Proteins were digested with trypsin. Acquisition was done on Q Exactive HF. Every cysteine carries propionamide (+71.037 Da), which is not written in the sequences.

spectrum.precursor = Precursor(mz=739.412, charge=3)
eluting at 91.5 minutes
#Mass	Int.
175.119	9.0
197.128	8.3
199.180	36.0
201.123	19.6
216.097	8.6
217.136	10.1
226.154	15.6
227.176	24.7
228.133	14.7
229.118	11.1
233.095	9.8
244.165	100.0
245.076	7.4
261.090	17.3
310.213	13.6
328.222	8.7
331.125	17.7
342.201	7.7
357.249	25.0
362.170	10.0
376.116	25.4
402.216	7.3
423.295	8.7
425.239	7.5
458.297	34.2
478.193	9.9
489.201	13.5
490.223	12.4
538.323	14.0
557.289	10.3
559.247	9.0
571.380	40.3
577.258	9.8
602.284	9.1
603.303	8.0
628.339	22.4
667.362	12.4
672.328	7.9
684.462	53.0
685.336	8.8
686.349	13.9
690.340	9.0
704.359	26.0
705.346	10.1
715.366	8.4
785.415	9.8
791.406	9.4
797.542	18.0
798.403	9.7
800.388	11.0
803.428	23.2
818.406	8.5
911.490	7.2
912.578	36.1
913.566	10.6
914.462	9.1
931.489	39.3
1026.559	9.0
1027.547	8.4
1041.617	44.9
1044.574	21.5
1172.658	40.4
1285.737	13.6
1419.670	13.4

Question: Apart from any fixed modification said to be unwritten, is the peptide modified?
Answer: No, none to report.

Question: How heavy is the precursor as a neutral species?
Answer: 2215.214 Da, found by subtracting 1.00728 from the m/z and multiplying the difference by 3.

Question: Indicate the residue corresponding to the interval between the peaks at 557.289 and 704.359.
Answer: The spacing comes out at 147.070. That corresponds to phenylalanine (F), residue mass 147.068.

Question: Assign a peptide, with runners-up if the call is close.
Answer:
- LLSQDFVQIMEDIILTLPK, secure

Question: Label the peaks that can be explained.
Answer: [(199.18, "a2"), (201.12, "int. LS"), (216.10, "int. SQ"), (226.15, "y2-H2O"), (227.18, "b2"), (228.13, "int. VQ"), (229.12, "int. DI"), (233.10, "int. ME-CO"), (244.17, "y2"), (245.08, "int. ED"), (261.09, "int. ME"), (310.21, "int. ILT-H2O"), (328.22, "int. ILT"), (331.13, "int. SQD"), (342.20, "int. DII"), (357.25, "y3"), (362.17, "int. DFV"), (376.12, "int. MED"), (425.24, "b4-NH3"), (458.30, "y4"), (478.19, "int. SQDF"), (489.20, "int. IMED"), (557.29, "b5"), (571.38, "y5"), (684.46, "y6"), (686.35, "b6-H2O"), (704.36, "b6"), (785.42, "b7-H2O"), (797.54, "y7"), (803.43, "b7"), (912.58, "y8"), (914.46, "b8-NH3"), (931.49, "b8"), (1026.56, "b9-H2O"), (1027.55, "b9-NH3"), (1041.62, "y9"), (1044.57, "b9"), (1172.66, "y10"), (1285.74, "y11"), (1419.67, "b12")]

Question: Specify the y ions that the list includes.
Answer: y2, y3, y4, y5, y6, y7, y8, y9, y10 and y11.

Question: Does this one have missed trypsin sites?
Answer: It has none.